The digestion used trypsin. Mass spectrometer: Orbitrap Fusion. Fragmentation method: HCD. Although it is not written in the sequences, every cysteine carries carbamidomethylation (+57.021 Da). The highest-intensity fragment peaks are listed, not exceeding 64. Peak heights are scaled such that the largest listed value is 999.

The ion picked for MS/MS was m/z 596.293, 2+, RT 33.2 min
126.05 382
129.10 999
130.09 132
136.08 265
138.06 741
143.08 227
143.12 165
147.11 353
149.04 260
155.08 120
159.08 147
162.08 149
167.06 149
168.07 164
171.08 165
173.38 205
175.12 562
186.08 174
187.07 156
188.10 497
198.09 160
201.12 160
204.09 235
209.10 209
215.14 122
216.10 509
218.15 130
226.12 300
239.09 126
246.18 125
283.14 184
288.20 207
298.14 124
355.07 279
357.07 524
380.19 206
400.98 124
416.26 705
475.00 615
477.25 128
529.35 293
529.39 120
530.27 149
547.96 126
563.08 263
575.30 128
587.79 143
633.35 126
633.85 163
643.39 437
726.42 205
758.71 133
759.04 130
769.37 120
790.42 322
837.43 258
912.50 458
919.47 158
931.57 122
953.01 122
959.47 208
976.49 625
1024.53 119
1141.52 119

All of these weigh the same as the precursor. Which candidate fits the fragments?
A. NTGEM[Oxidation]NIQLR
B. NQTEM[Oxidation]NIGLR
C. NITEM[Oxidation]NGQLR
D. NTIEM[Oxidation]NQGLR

A: NTGEM[Oxidation]NIQLR.

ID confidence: near certain, 99%
Assigned peaks: 175.12 y1, 188.10 a2, 198.09 b2-H2O, 216.10 b2, 288.20 y2, 416.26 y3, 529.35 y4, 530.27 y9-H2O^2, 643.39 y5, 726.42 y6-CH4SO, 790.42 y6, 919.47 y7, 959.47 y8-NH3, 976.49 y8